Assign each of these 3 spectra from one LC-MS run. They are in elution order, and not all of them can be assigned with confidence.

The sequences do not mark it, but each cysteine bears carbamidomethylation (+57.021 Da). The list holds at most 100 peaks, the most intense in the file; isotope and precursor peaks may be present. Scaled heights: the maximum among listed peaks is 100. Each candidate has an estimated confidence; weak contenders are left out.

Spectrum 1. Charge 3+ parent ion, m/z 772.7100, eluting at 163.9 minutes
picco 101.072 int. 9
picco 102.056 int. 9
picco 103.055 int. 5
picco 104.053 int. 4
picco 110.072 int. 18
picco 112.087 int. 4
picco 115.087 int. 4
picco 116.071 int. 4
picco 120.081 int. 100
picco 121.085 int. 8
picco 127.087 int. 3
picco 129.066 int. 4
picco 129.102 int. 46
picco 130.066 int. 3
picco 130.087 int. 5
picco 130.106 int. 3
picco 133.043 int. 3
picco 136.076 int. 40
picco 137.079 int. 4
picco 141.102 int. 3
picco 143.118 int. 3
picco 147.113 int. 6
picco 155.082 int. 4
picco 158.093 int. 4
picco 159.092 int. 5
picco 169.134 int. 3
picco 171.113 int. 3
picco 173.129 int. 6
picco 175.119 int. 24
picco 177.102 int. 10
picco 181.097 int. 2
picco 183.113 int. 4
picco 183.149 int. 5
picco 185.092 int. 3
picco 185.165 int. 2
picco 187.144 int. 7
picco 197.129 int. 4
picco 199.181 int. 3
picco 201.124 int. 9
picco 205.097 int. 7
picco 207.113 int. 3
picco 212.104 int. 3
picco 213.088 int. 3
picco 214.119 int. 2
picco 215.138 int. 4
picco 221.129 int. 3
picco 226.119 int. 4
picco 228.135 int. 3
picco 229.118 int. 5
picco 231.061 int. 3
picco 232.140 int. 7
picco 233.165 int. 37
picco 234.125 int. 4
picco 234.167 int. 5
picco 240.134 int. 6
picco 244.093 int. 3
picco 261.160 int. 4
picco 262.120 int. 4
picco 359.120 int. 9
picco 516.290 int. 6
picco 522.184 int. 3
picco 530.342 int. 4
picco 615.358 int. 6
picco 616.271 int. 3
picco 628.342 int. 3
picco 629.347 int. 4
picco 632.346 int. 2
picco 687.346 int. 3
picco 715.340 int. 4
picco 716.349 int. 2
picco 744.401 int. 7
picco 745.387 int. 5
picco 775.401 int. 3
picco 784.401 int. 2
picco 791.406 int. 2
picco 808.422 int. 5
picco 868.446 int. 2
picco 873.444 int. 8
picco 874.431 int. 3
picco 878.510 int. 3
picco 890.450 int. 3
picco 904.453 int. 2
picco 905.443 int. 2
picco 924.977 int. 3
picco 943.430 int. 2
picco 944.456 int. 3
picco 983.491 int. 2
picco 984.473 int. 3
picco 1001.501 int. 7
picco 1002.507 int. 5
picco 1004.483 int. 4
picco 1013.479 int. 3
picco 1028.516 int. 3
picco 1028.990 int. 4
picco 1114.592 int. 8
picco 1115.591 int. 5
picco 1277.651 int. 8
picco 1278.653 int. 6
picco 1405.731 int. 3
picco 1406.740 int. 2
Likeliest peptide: FIN(+0.98)DQYEKYLQEEVNINR (prob. 0.65); else FINDQ(+0.98)YEKYLQEEVNINR (prob. 0.35)
The fragments leave the site open.
Assigned peaks, assuming the first: 101.072 is Q immonium | 102.056 is E immonium | 112.087 is R-NH3 immonium | 120.081 is F immonium | 121.085 is F immonium iso1 | 136.076 is Y immonium | 137.079 is Y immonium iso1 | 158.093 is y1-NH3 | 175.119 is y1 | 201.124 is int(IN(+0.98)-CO) | 214.119 is int(VN) | 228.135 is int(NI) | 229.118 is int(IN(+0.98)) | 231.061 is int(N(+0.98)D) | 233.165 is a2 | 234.167 is a2 iso1 | 244.093 is int(DQ) | 261.160 is b2 | 359.120 is int(N(+0.98)DQ) | 516.290 is y4 | 522.184 is int(N(+0.98)DQY) | 615.358 is y5 | 744.401 is y6 | 873.444 is y7 | 904.453 is y14-H2O^2 | 983.491 is y8-H2O | 984.473 is y8-NH3 | 1001.501 is y8 | 1002.507 is y8 iso1 | 1114.592 is y9 | 1115.591 is y9 iso1 | 1277.651 is y10 | 1278.653 is y10 iso1

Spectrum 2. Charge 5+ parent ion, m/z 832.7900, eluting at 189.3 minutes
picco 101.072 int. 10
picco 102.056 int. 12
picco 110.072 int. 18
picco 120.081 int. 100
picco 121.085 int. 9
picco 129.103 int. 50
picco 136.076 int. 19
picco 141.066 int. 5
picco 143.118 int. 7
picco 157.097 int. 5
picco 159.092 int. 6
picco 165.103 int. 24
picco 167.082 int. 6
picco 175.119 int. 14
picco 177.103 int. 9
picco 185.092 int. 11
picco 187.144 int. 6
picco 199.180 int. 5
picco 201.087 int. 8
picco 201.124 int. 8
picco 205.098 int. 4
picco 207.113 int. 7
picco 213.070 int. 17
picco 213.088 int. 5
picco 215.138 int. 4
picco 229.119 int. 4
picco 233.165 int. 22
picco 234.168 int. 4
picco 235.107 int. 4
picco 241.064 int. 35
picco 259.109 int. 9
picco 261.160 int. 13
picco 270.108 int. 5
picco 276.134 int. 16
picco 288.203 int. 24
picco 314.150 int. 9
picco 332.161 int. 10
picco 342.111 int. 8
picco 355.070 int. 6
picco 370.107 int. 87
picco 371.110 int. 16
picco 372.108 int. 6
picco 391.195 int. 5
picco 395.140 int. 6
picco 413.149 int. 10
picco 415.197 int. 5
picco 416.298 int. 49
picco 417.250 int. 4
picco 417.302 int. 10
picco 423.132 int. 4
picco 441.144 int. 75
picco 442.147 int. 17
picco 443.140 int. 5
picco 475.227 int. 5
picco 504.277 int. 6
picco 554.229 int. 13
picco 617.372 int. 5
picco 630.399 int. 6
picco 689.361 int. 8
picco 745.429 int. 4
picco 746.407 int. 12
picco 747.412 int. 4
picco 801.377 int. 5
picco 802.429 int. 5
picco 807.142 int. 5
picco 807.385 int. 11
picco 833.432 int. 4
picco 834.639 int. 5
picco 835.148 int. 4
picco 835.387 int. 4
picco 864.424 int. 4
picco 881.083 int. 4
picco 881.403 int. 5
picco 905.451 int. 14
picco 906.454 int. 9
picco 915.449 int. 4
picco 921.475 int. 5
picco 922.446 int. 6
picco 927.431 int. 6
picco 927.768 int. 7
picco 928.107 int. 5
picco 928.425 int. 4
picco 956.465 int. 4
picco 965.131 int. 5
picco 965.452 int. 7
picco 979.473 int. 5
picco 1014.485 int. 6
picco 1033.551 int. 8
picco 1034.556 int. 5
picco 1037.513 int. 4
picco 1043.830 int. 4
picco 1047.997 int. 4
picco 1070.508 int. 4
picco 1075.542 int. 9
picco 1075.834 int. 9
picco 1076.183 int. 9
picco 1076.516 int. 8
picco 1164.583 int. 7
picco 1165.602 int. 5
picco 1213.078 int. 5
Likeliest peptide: (+42.01)-CPEALFQPSFLGMESCGIHETTFNSIMKCDVDIRK (prob. 0.90)
Molecular formula: C179H279N47O57S5
Share of listed intensity explained: 29%
Order not fixed by the main ion series: C1-I26, V31-D32, I33-K35
Assigned peaks: 101.072 is Q immonium | 102.056 is E immonium | 110.072 is H immonium | 120.081 is F immonium | 121.085 is F immonium iso1 | 129.103 is y1-H2O | 314.150 is int(PSF-H2O) | 332.161 is int(PSF) | 416.298 is y3 | 417.302 is y3 iso1 | 630.399 is y5 | 745.429 is y6 | 905.451 is y7 | 906.454 is y7 iso1 | 1033.551 is y8 | 1034.556 is y8 iso1 | 1164.583 is y9

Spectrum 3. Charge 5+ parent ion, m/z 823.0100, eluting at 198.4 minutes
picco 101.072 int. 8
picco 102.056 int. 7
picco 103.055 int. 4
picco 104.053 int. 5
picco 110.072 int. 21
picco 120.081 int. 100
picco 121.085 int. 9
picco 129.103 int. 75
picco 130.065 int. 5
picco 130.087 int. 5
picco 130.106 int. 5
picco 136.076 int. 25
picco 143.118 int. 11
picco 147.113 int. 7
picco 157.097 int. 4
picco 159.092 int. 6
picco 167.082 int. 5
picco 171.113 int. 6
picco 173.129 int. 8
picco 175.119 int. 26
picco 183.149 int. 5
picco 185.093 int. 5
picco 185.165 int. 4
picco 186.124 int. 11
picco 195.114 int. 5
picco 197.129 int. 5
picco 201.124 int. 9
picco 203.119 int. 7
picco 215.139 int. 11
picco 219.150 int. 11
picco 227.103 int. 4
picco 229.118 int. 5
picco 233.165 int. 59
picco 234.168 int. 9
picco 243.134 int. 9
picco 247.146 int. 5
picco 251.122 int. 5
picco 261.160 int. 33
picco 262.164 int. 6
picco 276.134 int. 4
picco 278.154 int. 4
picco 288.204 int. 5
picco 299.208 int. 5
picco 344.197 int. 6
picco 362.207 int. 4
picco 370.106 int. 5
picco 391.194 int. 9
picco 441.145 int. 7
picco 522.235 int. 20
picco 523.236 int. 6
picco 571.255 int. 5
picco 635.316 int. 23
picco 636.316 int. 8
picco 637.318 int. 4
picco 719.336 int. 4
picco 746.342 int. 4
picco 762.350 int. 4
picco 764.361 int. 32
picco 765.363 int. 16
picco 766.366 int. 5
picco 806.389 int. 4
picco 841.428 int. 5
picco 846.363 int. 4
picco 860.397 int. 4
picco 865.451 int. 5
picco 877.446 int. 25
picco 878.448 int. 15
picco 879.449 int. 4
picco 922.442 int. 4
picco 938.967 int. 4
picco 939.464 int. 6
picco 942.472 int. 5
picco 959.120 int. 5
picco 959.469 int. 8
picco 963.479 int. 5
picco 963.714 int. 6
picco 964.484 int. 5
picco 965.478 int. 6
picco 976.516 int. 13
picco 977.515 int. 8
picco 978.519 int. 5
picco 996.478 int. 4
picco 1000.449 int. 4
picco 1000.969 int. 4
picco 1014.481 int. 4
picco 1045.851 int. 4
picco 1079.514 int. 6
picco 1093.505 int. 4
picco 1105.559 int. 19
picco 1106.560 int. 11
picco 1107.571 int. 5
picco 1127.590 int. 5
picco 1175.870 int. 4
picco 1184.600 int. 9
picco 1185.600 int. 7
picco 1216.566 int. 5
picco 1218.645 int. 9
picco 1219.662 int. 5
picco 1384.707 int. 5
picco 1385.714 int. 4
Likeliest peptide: IFVGGIKEDTEEHHLRDYFEQYGKIEVIEIMTDR picked at isotope +1 (prob. 0.65); else IFVGGIKEDTEEHHLRDYFEQ(+0.98)YGKIEVIEIMTDR (prob. 0.25)
The extra dalton could be deamidation or an isotope peak.
Assigned peaks, assuming the first: 101.072 is Q immonium | 102.056 is E immonium | 104.053 is M immonium | 110.072 is H immonium | 120.081 is F immonium | 121.085 is F immonium iso1 | 129.103 is int(VG-CO) | 130.106 is int(VG-CO) iso1 | 136.076 is Y immonium | 143.118 is int(GI-CO) | 157.097 is int(VG) | 171.113 is int(GI) | 175.119 is y1 | 186.124 is int(GK) | 201.124 is int(EV-CO) | 215.139 is int(IE-CO) | 219.150 is int(FV-CO) | 229.118 is int(EV) | 233.165 is a2 | 234.168 is a2 iso1 | 243.134 is int(IE) | 247.146 is int(FV) | 261.160 is b2 | 262.164 is b2 iso1 | 299.208 is int(GIK) | 391.194 is y3 | 522.235 is y4 | 523.236 is y4 iso1 | 635.316 is y5 | 636.316 is y5 iso1 | 637.318 is y5 iso2 | 764.361 is y6 | 765.363 is y6 iso1 | 766.366 is y6 iso2 | 877.446 is y7 | 878.448 is y7 iso1 | 879.449 is y7 iso2 | 976.516 is y8 | 977.515 is y8 iso1 | 978.519 is y8 iso2 | 1105.559 is y9 | 1106.560 is y9 iso1 | 1107.571 is y9 iso2 | 1218.645 is y10

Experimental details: Biological source: Homo sapiens. Nuclear protein extraction from stimulated PBMCs, tryptic digestion, LC-MS/MS on a Q Exactive high-resolution mass spectrometer. Recorded for this sample: material: peripheral blood mononuclear cells; treatment: inflammatory stimulation; extract: nuclear proteins; method: Q Exactive LC-MS/MS. Peptides were generated by digestion with trypsin. Fragmented using HCD.